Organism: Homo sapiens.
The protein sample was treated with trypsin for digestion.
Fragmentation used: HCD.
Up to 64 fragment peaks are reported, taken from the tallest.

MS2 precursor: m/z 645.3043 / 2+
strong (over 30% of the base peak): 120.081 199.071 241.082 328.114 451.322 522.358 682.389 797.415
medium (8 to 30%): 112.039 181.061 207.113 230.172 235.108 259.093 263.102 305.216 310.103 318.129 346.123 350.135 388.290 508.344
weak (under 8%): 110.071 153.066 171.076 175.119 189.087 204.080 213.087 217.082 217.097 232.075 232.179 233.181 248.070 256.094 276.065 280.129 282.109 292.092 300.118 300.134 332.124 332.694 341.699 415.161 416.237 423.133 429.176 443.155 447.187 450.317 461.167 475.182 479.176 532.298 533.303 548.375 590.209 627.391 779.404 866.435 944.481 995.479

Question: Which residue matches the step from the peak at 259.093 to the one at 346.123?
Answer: The match is serine (S): gap 87.030, residue mass 87.032.

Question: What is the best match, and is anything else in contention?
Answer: [Acetyl]-SESFDC[Carbamidomethyl]AK[TMTpro] (0.99)

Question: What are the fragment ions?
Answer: immonium F (120.081), ES-CO internal (189.087), ES-H2O internal (199.071), C[Carbamidomethyl]A-CO internal (204.080), SF-CO internal (207.113), ES internal (217.082), SF-H2O internal (217.097), C[Carbamidomethyl]A internal (232.075), SF internal (235.108), b(2)-H2O (241.082), DC[Carbamidomethyl]-CO internal (248.070), b(2) (259.093), FD internal (263.102), DC[Carbamidomethyl] internal (276.065), whole tag (305.216), a(3) (318.129), b(3)-H2O (328.114), SFD-H2O internal (332.124), b(3) (346.123), SFD internal (350.135), FDC[Carbamidomethyl] internal (423.133), y(1) (451.322), b(4)-H2O (475.182), ESFD internal (479.176), y(2) (522.358), b(5)-H2O (590.209), y(3) (682.389), y(4)-H2O (779.404), y(4) (797.415), y(5) (944.481)

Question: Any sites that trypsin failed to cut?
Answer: Missed sites: 0.

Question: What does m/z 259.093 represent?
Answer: Ion: b(2). m/z: 259.093. Corresponds to the first 2 residues (SE), charge 1+.

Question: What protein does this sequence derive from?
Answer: Four and a half LIM domains protein 3 (FHL3, Q13643), residues 2 to 9.